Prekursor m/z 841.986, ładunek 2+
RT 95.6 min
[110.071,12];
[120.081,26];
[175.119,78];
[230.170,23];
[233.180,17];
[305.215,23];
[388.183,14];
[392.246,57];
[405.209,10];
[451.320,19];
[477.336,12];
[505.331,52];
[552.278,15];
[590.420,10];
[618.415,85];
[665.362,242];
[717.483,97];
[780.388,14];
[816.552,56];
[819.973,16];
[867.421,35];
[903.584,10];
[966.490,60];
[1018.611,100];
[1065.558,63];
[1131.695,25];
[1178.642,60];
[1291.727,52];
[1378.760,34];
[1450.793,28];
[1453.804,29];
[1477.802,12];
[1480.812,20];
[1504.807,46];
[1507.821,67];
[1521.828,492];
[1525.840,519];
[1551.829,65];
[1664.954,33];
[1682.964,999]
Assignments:
y1 +R	175.119
y3 +TE	405.209
y4 +F	552.278
y5 +L	665.362
y6 +D	780.388
y7 +S	867.421
y8 +V	966.490
y9 +V	1065.558
y10 +L	1178.642
y11 +L	1291.727
b1 +[TMTpro]-S	392.246
b2 +L	505.331
b3 +L	618.415
b4 +V	717.483
b5 +V	816.552
b6 +S	903.584
b7 +D	1018.611
b8 +L	1131.695
y3-NH3	388.183
a2	477.336
a3	590.420
parent	1682.964
imm. F	120.081
whole tag	305.215
Leading candidate: [TMTpro]-SLLVVSDLFTER (high)
Modified residues: a TMTpro tag on the N-terminus; Theoretical neutral mass: 1681.9575 Da; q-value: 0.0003; Taxon: Rattus norvegicus; Measured neutral mass: 1681.957 Da; Residues whose order the peaks leave open: T10-E11

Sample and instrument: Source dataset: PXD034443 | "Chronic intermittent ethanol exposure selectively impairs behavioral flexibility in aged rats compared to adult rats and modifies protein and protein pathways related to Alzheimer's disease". Species of origin: Rattus norvegicus. Recorded for this sample: material: hippocampus; time: aged (70 weeks old at start); tmt mix: ethanol gavage and water gavage rats; fraction: 13. Proteins were cut into peptides with trypsin. Acquisition was done on Q Exactive HF.